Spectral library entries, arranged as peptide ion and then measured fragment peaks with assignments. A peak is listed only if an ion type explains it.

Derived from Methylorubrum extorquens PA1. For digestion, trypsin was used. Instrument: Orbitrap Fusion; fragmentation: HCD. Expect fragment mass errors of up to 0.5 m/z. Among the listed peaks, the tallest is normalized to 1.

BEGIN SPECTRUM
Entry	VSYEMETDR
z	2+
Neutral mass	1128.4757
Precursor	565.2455
#mass Abundance assignment
944.43 0.11 y7+ 13C
943.42 0.54 y7+
781.37 0.18 y6+ 13C
780.37 0.71 y6+
652.24 0.12 y5+ 13C
651.30 1.00 y5+
520.33 0.15 y4+
391.12 0.27 y3+ or y6++
187.14 0.35 b2+
175.14 0.26 y1+
159.13 0.79 a2+
136.20 0.78 imm. Y
END SPECTRUM
Probability correct: 0.99

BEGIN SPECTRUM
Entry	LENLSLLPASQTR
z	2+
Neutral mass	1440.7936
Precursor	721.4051
#mass Abundance assignment
1199.70 0.04 y11+
973.60 0.11 y9+ 13C
972.58 0.32 y9+
886.61 0.06 y8+ 13C
885.61 0.20 y8+
783.56 0.05 b7+
773.59 0.08 y7+ 13C
772.58 0.29 y7+
766.49 0.04 b7-NH3+
670.36 0.05 b6+
660.42 0.21 y6+ 13C
659.33 1.00 y6+
652.43 0.08 b6-H2O+
557.25 0.04 b5+
539.27 0.06 b5-H2O+
491.15 0.02 y4+
470.29 0.04 b4+
442.28 0.07 a4+
404.20 0.03 y3+
357.10 0.22 b3+
339.10 0.02 b3-H2O+
243.11 0.12 b2+
215.15 0.06 a2+
175.03 0.03 y1+
END SPECTRUM
Probability correct: 0.99

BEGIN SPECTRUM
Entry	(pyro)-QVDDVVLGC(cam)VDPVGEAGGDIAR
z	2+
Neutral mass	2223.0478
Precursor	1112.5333
#mass Abundance assignment
1472.76 0.14 y15+
1408.85 0.05 a14+
1255.62 0.05 y13+
1157.73 0.10 y12+ 13C
1156.64 0.19 y12+
1041.66 0.29 y11+
753.36 0.08 b7+ 13C
752.49 0.17 b7+
660.41 0.12 y7+ 13C
659.41 0.24 y7+
639.40 0.64 b6+
589.38 0.05 y6+ 13C
588.31 0.20 y6+
541.17 0.31 b5+ 13C
540.17 1.00 b5+
512.25 0.34 a5+ or y11-H2O++
442.16 0.13 b4+ 13C
441.13 0.54 b4+
298.24 0.07 a3+
183.22 0.09 a2+
175.21 0.05 y1+
END SPECTRUM
Probability correct: 0.99

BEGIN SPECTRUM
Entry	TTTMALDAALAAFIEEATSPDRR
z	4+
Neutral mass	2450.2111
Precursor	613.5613
#mass Abundance assignment
1009.30 0.11 y19++
860.94 0.08 b17++
859.66 0.20 y16++
824.30 0.11 y15++
788.67 0.64 y14++
785.32 0.08 y7-NH3+
732.26 1.00 y13++
713.43 0.08 y6-H2O+
696.45 0.71 y12++ or b14++
661.06 0.39 y11++
609.41 0.20 prec-H2O++++
557.41 0.17 b12-H2O++
531.09 0.11 b11++ or y9++
488.36 0.10 y13+++ or b5-H2O+
331.19 0.32 y2+
314.19 0.08 y2-NH3+
175.08 0.11 y1+
120.20 0.13 imm. F
END SPECTRUM
Probability correct: 0.99

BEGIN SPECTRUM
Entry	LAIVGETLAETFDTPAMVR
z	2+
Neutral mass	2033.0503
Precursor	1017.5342
#mass Abundance assignment
1351.70 0.17 y12+ 13C
1350.82 0.20 y12+
1237.71 0.36 y11+
1166.62 0.32 y10+
1037.57 0.41 y9+
937.61 0.21 y8+ 13C
936.58 0.32 y8+
789.46 0.24 y7+
779.62 0.15 b8-H2O+
684.39 0.16 b7+
675.40 0.22 y6+ 13C
674.44 0.60 y6+
667.43 0.11 b7-H2O+ 13C
666.41 0.38 b7-H2O+
656.50 0.12 a7+
583.28 0.12 b6+
574.32 0.34 y5+ 13C
573.37 1.00 y5+
454.33 0.14 b5+
405.20 0.14 y3+
397.30 0.26 b4+
369.32 0.36 a4+
298.12 0.66 b3+
274.10 0.26 y2+
185.17 0.52 b2+
175.18 0.24 y1+
157.23 0.15 a2+
END SPECTRUM
Probability correct: 0.99

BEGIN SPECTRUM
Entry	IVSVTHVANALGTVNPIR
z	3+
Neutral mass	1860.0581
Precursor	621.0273
#mass Abundance assignment
1125.66 0.17 y11+
992.59 0.21 b10+
825.37 0.52 y16++
807.61 0.12 b8+
757.50 0.49 y7+ 13C
756.51 1.00 y7+
739.69 0.16 y7-H2O+ 13C
738.51 0.27 y7-H2O+
736.47 0.09 b7+
700.39 0.10 y6+ 13C
699.52 0.20 y6+
598.43 0.24 y5+
499.27 0.41 y4+
385.24 0.32 y3+
213.17 0.27 b2+
185.14 0.63 a2+
END SPECTRUM
Probability correct: 0.99